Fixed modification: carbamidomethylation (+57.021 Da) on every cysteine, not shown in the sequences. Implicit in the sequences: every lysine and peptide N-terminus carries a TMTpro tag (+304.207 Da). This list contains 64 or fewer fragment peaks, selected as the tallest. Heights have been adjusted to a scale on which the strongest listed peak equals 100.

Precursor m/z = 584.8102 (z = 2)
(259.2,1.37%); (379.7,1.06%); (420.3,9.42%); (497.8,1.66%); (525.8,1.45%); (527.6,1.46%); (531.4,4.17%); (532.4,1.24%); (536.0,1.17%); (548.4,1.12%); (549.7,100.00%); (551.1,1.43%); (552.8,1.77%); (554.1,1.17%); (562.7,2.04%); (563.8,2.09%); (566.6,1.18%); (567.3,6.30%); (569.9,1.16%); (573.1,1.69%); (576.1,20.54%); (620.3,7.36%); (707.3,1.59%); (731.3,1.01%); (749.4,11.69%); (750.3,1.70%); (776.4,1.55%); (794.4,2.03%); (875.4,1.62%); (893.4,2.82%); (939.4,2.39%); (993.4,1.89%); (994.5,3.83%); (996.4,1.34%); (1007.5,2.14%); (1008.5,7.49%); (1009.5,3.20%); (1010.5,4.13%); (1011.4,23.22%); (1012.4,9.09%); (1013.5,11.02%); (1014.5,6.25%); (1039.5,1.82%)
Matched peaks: y7 = 749.4, b1 = 420.3, b5 = 794.4, b6 = 893.4, b7 = 994.5, precursor-H2O^2 = 576.1, y7 iso1 = 750.3
Suggested sequence: DEASSVTR 99%
Molecular formula: C41[13C]7H82N12[15N]2O19
Precursor mass error: +0.2 ppm
Explained intensity: 19%
Bond coverage: 4 of 7
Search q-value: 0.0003
From protein: Zinc finger CCCH domain-containing protein 18 (ZC3H18, Q86VM9)
Position in protein: 114-121
Measured neutral mass: 1167.606 Da
Residues the ladder does not order: E2-S5

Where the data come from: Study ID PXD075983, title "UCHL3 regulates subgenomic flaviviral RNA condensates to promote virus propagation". The biological material was derived from Homo sapiens. Sample conditions: strain: HEK293; material: streptavidin pulldown of cell lysate; extract: biotinylated proteins (BASU proximity labelling, streptavidin enrichment); mixed conditions: ZIKV sfRNA-BoxB or control RNA motif, Zika virus or mock infection. Cleavage enzyme: trypsin. The peptide ions were fragmented by CID; the mass spectrometer was Q Exactive HF. Fragment m/z values are accurate only to about 0.5.